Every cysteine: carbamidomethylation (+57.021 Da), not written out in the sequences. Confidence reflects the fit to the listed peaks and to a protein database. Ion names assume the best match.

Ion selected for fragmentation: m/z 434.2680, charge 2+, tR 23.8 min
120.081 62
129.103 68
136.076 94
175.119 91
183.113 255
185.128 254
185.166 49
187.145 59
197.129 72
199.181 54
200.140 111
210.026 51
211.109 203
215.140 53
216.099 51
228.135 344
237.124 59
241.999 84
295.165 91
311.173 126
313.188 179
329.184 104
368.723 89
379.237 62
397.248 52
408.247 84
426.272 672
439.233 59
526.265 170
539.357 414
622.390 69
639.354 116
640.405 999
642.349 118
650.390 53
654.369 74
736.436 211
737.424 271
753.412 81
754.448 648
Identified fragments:
- 185.128: y_1
- 187.145: int. TL-CO
- 197.129: int. TL-H2O
- 200.140: a_2
- 211.109: b_2-NH3
- 215.140: int. TL
- 216.099: int. NT
- 228.135: b_2
- 311.173: b_3-H2O
- 313.188: y_2
- 329.184: b_3
- 368.723: y_6-H2O++
- 426.272: y_3
- 539.357: y_4
- 622.390: y_5-H2O
- 640.405: y_5
- 736.436: y_6-H2O
- 737.424: y_6-NH3
- 754.448: y_6
Peptide matches:
1. LNTLLQR(+10.01) (almost certain, 99%)
Molecular formula: C31[13C]6H68N8[15N]4O11
Calculated mass: 866.5213 Da
Mass error: +0.1 ppm
Share of listed intensity explained: 73%
Bond coverage: 6 of 6
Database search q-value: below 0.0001

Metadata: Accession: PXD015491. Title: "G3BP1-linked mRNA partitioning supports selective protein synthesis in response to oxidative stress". Sample origin: Homo sapiens. The study asks how the stress granule nucleator G3BP1 partitions mRNAs and proteins under arsenite-induced oxidative stress in prostate cancer PC-3 cells. For proteomics, APEX proximity labelling compared heavy SILAC cells expressing APEX-G3BP1 with light SILAC cells expressing empty APEX vector, with or without arsenite. Biotinylated proteins were pulled down with streptavidin and the light and heavy samples were mixed per run. Experimental condition: strain: PC-3; material: cells; extract: streptavidin pull-down of APEX-biotinylated proteins; silac mix: light empty-vector APEX control and heavy APEX-G3BP1. Digestion protease: trypsin. Acquisition: HCD on Orbitrap Fusion Lumos.